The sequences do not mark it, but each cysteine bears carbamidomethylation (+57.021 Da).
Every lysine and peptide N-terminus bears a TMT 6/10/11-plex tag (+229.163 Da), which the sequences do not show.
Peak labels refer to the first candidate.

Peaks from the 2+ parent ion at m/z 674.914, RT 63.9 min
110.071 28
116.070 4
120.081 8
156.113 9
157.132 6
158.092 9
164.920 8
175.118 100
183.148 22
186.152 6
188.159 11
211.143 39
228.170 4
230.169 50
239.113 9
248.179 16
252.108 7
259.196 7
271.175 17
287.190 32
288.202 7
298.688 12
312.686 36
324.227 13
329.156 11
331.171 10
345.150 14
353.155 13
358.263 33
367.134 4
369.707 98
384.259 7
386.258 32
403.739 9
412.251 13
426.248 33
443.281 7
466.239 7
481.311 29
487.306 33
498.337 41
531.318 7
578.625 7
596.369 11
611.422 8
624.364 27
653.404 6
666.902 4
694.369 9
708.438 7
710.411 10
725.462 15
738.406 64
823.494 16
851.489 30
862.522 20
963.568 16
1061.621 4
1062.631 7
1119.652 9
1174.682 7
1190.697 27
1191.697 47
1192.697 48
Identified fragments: y1 +R 175.118, y2 +L 288.202, y4 +PL 498.337, y5 +I 611.422, y6 +N 725.462, y7 +H 862.522, y8 +T 963.568, y9 +V 1062.631, b1 +G 287.190, b2 +V 386.258, b3 +T 487.306, b4 +H 624.364, b5 +N 738.406, b5²⁺ 369.707, b6 +I 851.489, b6²⁺ 426.248, b8 +PL 1061.621, b8²⁺ 531.318, y1-NH3 158.092, y2-NH3 271.175, y3-NH3 384.259, y4-NH3 481.311, y6-NH3 708.438, a1 259.196, a2 358.263, a4 596.369, a5 710.411, a6 823.494, internal-IP-CO 183.148, internal-IP 211.143, internal-TH 239.113, internal-HN 252.108, internal-IPL 324.227, internal-THN 353.155, internal-THNI 466.239, imm(H) 110.071, intact tag 230.169
Putative peptide: GVTHNIPLLR - 99%
PTMs: only the fixed ones | Formula: C58[13C]4H106N17[15N]O15 | Theoretical neutral mass: 1347.8190 Da | Cleavages seen: 8 of 9 | Protein: Propionyl-CoA carboxylase alpha chain, mitochondrial (Pcca, Q91ZA3) | Position in protein: 473-482 | Measured neutral mass: 1347.813 Da | Residues whose order the peaks leave open: P7-L8

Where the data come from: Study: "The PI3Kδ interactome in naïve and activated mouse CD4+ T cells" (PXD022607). Species sampled: Mus musculus. The sample: material: CD4+ T cell blasts; extract: streptavidin affinity purification; mixed: p110δ-AviTag vs control pull-down, unstimulated vs TCR-stimulated. The enzyme used for digestion was trypsin. Mass spectrometer Q Exactive Plus, fragmentation HCD.